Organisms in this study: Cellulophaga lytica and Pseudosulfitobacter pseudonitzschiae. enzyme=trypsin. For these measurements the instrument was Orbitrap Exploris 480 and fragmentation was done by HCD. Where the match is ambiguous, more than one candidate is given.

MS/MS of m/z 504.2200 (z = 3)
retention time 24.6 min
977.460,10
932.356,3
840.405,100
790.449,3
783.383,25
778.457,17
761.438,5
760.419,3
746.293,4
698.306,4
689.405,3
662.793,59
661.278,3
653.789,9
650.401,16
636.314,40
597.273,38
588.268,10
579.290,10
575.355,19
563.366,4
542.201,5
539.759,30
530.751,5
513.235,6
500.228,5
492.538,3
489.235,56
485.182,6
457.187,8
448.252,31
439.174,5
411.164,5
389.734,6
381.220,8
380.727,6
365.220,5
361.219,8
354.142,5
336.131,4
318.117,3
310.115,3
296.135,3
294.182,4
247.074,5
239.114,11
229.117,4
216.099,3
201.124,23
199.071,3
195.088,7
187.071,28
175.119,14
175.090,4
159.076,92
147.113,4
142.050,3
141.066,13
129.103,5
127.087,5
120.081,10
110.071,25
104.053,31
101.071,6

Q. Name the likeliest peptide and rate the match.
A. DAMDTHGFGMSSVR (prob. 0.99)

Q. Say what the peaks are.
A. {"y8": 840.41, "a2": 159.08, "y12++": 662.79, "y9++": 489.24, "y6": 636.31, "y11++": 597.27, "y4": 448.25, "immonium M": 104.05, "y10++": 539.76, "b2": 187.07, "immonium H": 110.07, "y7": 783.38, "y1": 175.12, "int TH": 239.11, "y5": 579.29, "y11-H2O++": 588.27, "y9": 977.46, "immonium F": 120.08, "y12-H2O++": 653.79, "y3": 361.22, "int HG": 195.09, "int MDTH": 485.18, "y10-H2O++": 530.75, "int DTHG": 411.16, "int DTH": 354.14, "int MD": 247.07, "y13++": 698.31, "int DTH-H2O": 336.13, "b9": 932.36, "int THG": 296.14}

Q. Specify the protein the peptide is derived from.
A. 2-amino-3-ketobutyrate coenzyme A ligase (kbl, F0RGP3, Cellulophaga lytica), residues 67 to 80.